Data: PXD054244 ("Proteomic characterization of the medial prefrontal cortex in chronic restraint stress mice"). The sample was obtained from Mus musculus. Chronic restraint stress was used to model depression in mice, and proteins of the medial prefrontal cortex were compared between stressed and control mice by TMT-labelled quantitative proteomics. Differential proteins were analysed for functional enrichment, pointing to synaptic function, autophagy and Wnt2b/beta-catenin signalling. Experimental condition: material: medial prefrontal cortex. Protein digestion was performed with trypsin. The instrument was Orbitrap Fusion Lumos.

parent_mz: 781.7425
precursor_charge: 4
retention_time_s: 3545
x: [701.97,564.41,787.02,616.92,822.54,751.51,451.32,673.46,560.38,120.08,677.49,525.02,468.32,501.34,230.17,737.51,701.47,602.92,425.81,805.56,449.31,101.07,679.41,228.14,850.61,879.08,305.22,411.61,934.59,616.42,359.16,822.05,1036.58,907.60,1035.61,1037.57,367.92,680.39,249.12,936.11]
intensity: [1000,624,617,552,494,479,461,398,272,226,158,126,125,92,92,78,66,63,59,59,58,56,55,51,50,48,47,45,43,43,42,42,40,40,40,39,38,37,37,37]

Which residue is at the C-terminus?
K = lysine.

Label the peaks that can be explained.
451.32,y(1) +K(tmtpro)
564.41,y(2) +L
677.49,y(3) +I
805.56,y(4) +Q
934.59,y(5) +E
850.61,b(2) +(tmtpro)-IK(tmtpro)
425.81,b(2)(2+)
560.38,b(5)(2+) +PTA
616.92,b(6)(2+) +L
673.46,b(7)(2+) +I
701.97,b(8)(2+) +G
751.51,b(9)(2+) +V
787.02,b(10)(2+) +A
822.54,b(11)(2+) +A
879.08,b(12)(2+) +I
907.60,b(13)(2+) +G
936.11,b(14)(2+) +G
228.14,int. GVA
249.12,int. FT
359.16,int. TEQ
101.07,imm Q
120.08,imm F
305.22,whole tag

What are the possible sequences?
(tmtpro)-IK(tmtpro)PTALIGVAAIGGAFTEQILK(tmtpro) (very high)